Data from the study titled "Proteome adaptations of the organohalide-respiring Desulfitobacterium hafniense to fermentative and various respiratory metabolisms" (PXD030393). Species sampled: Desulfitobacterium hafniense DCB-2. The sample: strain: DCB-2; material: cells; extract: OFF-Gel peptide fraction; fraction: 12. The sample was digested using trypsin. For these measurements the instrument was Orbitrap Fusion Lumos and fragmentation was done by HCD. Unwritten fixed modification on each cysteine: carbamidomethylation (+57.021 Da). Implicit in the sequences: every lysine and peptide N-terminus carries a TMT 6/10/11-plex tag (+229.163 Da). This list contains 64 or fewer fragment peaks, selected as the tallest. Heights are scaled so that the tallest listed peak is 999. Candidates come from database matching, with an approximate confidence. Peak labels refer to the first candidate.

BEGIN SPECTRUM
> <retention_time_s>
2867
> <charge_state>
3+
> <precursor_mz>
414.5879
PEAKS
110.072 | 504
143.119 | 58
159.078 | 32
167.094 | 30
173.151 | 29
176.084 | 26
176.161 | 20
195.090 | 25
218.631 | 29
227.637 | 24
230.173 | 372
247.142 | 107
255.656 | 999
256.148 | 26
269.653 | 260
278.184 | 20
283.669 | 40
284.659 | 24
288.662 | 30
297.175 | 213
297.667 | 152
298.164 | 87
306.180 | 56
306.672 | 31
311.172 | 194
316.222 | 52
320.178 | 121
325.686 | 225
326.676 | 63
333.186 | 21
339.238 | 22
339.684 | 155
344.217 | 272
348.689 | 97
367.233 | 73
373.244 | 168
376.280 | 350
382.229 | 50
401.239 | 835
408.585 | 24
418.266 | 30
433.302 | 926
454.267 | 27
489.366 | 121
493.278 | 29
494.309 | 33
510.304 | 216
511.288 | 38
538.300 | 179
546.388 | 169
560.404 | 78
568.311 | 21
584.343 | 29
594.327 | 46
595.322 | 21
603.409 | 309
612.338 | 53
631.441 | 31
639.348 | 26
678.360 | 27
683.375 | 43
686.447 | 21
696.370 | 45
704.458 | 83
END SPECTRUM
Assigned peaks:
376.28,y1
433.30,y2
546.39,y3
603.41,y4
704.46,y5
344.22,b1
401.24,b2
538.30,b3
269.65,b3^2+
639.35,b4
320.18,b4^2+
696.37,b5
348.69,b5^2+
686.45,y5-H2O
311.17,b4-H2O^2+
678.36,b5-H2O
339.68,b5-H2O^2+
316.22,a1
373.24,a2
510.30,a3
408.59,p-H2O^3+
159.08,int TG
167.09,int GH-CO
195.09,int GH
110.07,H immonium
230.17,intact tag
Likeliest peptide: NGHTGIGK [firm]
Precursor mass error: +10.1 ppm; Share of listed intensity explained: 64%; Backbone bonds with an ion: 7 of 7; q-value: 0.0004